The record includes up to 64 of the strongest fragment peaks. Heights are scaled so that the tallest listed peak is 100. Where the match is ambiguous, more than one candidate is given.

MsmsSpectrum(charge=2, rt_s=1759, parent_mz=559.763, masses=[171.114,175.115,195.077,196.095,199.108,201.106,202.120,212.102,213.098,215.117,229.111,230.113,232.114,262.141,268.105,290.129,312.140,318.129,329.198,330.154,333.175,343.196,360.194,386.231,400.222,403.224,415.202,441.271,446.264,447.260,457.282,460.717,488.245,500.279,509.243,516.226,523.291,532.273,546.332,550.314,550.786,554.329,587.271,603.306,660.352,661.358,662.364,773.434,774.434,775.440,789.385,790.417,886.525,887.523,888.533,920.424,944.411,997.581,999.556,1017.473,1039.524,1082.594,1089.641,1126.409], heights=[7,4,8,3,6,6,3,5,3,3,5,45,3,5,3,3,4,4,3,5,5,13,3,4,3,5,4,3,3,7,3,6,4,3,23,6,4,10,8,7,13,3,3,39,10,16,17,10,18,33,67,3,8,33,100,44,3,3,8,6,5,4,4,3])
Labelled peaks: 175.12 -> y1 | 403.22 -> y3 | 532.27 -> y4 | 603.31 -> y5 | 789.39 -> y6 | 920.42 -> y7 | 460.72 -> y7++ | 1017.47 -> y8 | 509.24 -> y8++ | 199.11 -> b2 | 330.15 -> b3 | 516.23 -> b4 | 587.27 -> b5 | 944.41 -> b8 | 312.14 -> b3-H2O | 171.11 -> a2
Interpretation: TPMWAEIDR (very strong)
Modifications: none; Bond coverage: 7 of 8; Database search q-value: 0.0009; Neutral mass: 1117.511 Da; Residues the ladder does not order: I7-D8
Apparently also in the isolation window: TQLIDVIADK/2 at m/z 558.31, with 230.11 -> b2 | 262.14 -> y2 | 333.18 -> y3 | 343.20 -> b3 | 446.26 -> y4 | 660.35 -> y6 | 773.43 -> y7 | 886.53 -> y8

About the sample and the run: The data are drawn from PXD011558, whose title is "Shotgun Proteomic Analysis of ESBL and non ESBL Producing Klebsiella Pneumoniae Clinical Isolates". The sample was obtained from Klebsiella pneumoniae subsp. pneumoniae KP5-1. The digestion used trypsin. Note that the instrument was TripleTOF 5600.